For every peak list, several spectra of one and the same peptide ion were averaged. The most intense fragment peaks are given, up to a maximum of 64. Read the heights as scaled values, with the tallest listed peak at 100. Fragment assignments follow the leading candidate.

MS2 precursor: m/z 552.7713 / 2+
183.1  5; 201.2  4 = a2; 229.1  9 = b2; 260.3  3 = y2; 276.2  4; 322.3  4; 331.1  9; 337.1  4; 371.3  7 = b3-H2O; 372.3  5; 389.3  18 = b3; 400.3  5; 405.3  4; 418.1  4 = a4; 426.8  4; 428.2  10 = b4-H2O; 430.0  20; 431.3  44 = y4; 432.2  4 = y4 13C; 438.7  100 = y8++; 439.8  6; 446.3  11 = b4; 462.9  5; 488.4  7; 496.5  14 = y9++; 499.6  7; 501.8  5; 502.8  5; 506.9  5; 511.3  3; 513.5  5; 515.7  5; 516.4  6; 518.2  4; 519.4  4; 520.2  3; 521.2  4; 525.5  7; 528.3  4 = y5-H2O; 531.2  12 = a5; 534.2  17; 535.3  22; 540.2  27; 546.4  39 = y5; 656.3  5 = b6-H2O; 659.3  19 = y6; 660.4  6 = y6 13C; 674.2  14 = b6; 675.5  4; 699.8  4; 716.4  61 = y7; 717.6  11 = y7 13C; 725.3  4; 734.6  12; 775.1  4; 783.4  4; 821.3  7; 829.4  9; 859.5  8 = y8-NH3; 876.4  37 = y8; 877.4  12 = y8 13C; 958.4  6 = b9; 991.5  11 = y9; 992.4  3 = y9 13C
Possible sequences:
1) LDC[Carbamidomethyl]GIDGNIK (confidence 99%)
Explained intensity: 65%; Protein: Transcription elongation factor spt6 (spt6, Q09915); Position in protein: 1069-1078; Species: Schizosaccharomyces pombe

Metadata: Sample: Schizosaccharomyces pombe. Fragmentation type: CID. Fragment tolerance: 0.5 m/z.